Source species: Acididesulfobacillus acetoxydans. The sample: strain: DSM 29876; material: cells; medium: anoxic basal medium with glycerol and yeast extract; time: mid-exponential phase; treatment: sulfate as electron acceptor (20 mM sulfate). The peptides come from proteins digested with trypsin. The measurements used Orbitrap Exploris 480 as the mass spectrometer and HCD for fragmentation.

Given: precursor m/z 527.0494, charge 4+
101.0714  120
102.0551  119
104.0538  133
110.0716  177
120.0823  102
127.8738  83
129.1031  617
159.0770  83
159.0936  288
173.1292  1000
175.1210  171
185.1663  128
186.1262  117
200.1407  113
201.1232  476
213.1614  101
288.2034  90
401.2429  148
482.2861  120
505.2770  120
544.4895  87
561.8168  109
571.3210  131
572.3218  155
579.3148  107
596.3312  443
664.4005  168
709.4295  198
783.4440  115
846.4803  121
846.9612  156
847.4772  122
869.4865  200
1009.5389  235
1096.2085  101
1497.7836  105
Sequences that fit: {"TVLVEKNQALGGWLNGLHR": "90%"}
Modifications: none; Matched intensity: 59%; Protein match: CoB--CoM heterodisulfide reductase 1 iron-sulfur subunit A (DEACI_0457, A0A8S0W1S7)
Fragment ions: 101.07 -> immonium Q; 102.06 -> immonium E; 110.07 -> immonium H; 159.09 -> immonium W; 173.13 -> a2; 175.12 -> y1; 185.17 -> internal-VL-CO; 201.12 -> b2; 213.16 -> internal-VL; 482.29 -> y4; 505.28 -> y9++; 561.82 -> y10++; 579.31 -> y5-NH3; 596.33 -> y5; 709.43 -> y6; 846.96 -> y15++; 1009.54 -> y9